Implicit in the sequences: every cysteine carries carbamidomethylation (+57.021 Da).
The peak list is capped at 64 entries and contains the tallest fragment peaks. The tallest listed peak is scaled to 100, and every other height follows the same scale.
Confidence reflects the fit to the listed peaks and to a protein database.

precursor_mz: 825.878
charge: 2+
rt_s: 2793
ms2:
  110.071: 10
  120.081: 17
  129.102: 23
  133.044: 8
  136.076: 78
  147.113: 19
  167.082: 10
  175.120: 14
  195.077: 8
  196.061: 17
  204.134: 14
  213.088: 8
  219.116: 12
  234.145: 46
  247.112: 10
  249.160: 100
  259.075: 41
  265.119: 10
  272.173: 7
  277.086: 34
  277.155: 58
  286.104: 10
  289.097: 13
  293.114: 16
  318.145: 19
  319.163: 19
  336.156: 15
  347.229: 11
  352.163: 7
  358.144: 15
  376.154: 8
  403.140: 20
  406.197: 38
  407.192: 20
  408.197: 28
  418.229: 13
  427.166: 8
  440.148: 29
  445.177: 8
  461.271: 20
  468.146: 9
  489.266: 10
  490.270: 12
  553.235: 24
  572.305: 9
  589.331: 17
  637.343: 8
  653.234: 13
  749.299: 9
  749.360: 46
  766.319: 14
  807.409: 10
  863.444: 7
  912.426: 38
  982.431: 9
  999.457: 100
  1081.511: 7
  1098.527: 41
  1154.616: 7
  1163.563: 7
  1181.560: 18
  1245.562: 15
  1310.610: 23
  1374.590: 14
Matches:
1. LYEM(+15.99)VSYCQNISK (99%)
Elemental formula: C71H111N17O24S2
Matched intensity: 71%
Protein's organism: Homo sapiens
Neutral mass: 1649.741 Da
Peak labels:
ion	m/z
y1-H2O+	129.102
imm. C(cam)	133.044
imm. Y	136.076
y1+	147.113
int M(+15.99)V-CO	219.116
y2+	234.145
int M(+15.99)V	247.112
a2+	249.160
int EM(+15.99)-H2O	259.075
int YE-CO	265.119
int EM(+15.99)	277.086
b2+	277.155
int CQ	289.097
int YE	293.114
y3+	347.229
int EM(+15.99)V-H2O	358.144
int EM(+15.99)V	376.154
int CQN	403.140
b3+	406.197
int YEM(+15.99)	440.148
y4+	461.271
b4+	553.235
y5-NH3+	572.305
y5+	589.331
y6+	749.360
y7+	912.426
y8-NH3+	982.431
y8+	999.457
y9+	1098.527
y10-CH4SO+	1181.560
y10+	1245.562
y11-CH4SO+	1310.610

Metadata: Organism: Homo sapiens. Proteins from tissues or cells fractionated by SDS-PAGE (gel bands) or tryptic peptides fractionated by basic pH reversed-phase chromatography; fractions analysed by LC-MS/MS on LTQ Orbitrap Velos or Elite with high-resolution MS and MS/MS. Sample details: clinical group: histologically normal; time: adult; material: natural killer cells; extract: SDS-PAGE gel protein fractionation; method: gel fractionation, LTQ Orbitrap Elite; fraction: 19. The digest was prepared with trypsin. Frag. method: HCD.